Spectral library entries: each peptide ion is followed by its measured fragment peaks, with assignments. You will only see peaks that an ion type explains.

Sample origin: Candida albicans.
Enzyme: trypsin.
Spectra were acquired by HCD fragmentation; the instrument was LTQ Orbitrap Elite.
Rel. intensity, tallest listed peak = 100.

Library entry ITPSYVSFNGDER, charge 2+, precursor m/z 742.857
102.056 / 8.3 (immonium E), 120.082 / 5.8 (immonium F), 136.077 / 69.3 (immonium Y), 157.098 / 28.2 (internal PS-28), 167.083 / 20.4 (internal PS-18), 175.120 / 25.8 (y1),
185.093 / 44.3 (internal PS), 187.145 / 30.2 (a2), 197.130 / 4.4 (b2-18), 199.109 / 4.3 (internal TP), 215.140 / 16.7 (b2), 223.108 / 4.8 (internal SY-28),
251.104 / 6.0 (internal SY), 304.163 / 61.3 (y2), 330.147 / 31.5 (internal PSY-18), 348.158 / 44.0 (internal PSY), 447.228 / 14.9 (internal PSYV), 476.214 / 7.3 (y4),
497.244 / 5.0 (internal YVSF), 590.256 / 16.4 (y5), 635.793 / 27.8 (y11^2), 737.327 / 22.0 (y6), 807.331 / 4.6 (y7-17), 824.358 / 100.0 (y7),
923.427 / 50.5 (y8), 1086.492 / 36.4 (y9), 1173.525 / 37.5 (y10), 1270.578 / 41.5 (y11)
Posterior probability: 0.99

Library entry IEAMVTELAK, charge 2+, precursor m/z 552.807
102.056 / 20.9 (immonium E), 104.054 / 13.5 (immonium M), 129.103 / 38.2 (y1-18), 130.087 / 20.8 (y1-17), 147.114 / 34.7 (y1), 201.125 / 68.7 (y2-17),
215.140 / 100.0 (a2), 218.152 / 14.4 (y2), 243.135 / 76.9 (b2), 314.174 / 24.6 (b3), 331.236 / 18.6 (y3), 344.184 / 9.7 (internal TEL),
460.279 / 10.1 (y4), 487.255 / 10.5 (y9-18^2), 561.329 / 29.8 (y5), 660.396 / 23.7 (y6), 774.416 / 11.2 (y7-17), 791.438 / 16.9 (y7),
862.475 / 51.9 (y8), 991.515 / 21.3 (y9)
Posterior probability: 0.99

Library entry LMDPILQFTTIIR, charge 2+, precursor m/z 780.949
104.054 / 18.7 (immonium M), 120.082 / 100.0 (immonium F), 175.120 / 33.0 (y1), 183.150 / 53.6 (internal PI-28), 185.093 / 7.3 (internal DP-28), 211.145 / 35.8 (internal PI),
213.089 / 15.5 (internal DP), 217.138 / 44.0 (a2), 242.151 / 8.2 (internal LQ), 245.133 / 13.4 (b2), 247.076 / 6.6 (internal MD), 288.204 / 9.0 (y2),
324.230 / 14.3 (internal PIL), 326.173 / 23.0 (internal DPI), 360.161 / 20.6 (b3), 439.257 / 8.1 (internal DPIL), 452.289 / 6.7 (internal PILQ), 457.214 / 7.5 (b4),
502.338 / 7.4 (y4), 601.373 / 16.8 (y10^2), 603.387 / 21.3 (y5), 750.456 / 43.5 (y6), 861.494 / 6.7 (y7-17), 878.515 / 66.7 (y7),
991.599 / 76.8 (y8), 1104.685 / 13.9 (y9), 1201.741 / 53.5 (y10), 1316.767 / 22.4 (y11)
Posterior probability: 0.99

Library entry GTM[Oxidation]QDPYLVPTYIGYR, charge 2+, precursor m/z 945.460
136.076 / 13.4 (immonium Y), 175.120 / 13.3 (y1), 288.103 / 8.3 (b3-18), 306.113 / 9.1 (b3), 362.173 / 6.5 (internal PTY), 374.209 / 11.1 (internal PYL),
391.131 / 18.7 (internal M[Oxidation]QD), 395.207 / 15.1 (y3), 417.143 / 13.4 (b4-17), 549.200 / 13.0 (b5), 671.362 / 8.1 (y5), 869.457 / 100.0 (y7),
968.527 / 27.8 (y8), 1081.610 / 15.9 (y9), 1244.681 / 7.0 (y10), 1341.729 / 82.2 (y11), 1456.771 / 10.6 (y12)
Posterior probability: 0.99

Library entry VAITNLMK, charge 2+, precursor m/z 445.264
129.103 / 71.5 (y1-18), 130.087 / 42.0 (y1-17), 143.119 / 100.0 (a2), 147.114 / 75.7 (y1), 171.114 / 55.4 (b2), 278.155 / 28.4 (y2),
351.204 / 14.9 (y6-18^2), 391.239 / 13.3 (y3), 505.284 / 15.3 (y4), 606.331 / 50.2 (y5), 719.416 / 42.2 (y6), 790.452 / 41.0 (y7)
Posterior probability: 0.99